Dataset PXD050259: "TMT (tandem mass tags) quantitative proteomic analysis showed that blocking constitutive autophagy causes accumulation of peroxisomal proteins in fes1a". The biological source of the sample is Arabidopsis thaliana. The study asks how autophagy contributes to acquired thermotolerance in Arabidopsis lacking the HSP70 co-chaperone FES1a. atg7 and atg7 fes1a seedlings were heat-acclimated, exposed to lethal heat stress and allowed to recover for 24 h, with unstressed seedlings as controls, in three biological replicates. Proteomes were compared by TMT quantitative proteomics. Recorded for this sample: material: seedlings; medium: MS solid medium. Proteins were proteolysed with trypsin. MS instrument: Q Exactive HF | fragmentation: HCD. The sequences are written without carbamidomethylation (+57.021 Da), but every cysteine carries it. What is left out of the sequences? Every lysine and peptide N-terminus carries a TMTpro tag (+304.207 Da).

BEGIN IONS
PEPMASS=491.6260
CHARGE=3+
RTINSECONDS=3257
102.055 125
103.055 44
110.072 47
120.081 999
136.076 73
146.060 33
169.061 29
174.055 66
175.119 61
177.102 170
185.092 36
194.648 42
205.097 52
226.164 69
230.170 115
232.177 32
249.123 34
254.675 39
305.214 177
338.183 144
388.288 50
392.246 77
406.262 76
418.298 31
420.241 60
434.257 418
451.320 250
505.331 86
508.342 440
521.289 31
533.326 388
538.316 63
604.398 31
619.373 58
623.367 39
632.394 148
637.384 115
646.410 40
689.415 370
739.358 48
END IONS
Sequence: EVVGFEGK
Estimated confidence: 0.99
PTMs: only the fixed ones | Monoisotopic mass: 1471.8532 Da | Explained intensity: 77% | Backbone bonds with an ion: 7 of 7 | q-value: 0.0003 | Precursor neutral mass: 1471.856 Da
Annotation:
120.081	imm. F
508.342	y2
434.257	b1
533.326	b2
689.415	b4
451.320	y1
305.214	whole tag
177.102	int GF-CO
632.394	b3
102.055	imm. E
637.384	y3
505.331	a2
406.262	a1
226.164	y1^2+
619.373	y3-H2O
205.097	int GF
254.675	y2^2+
604.398	a3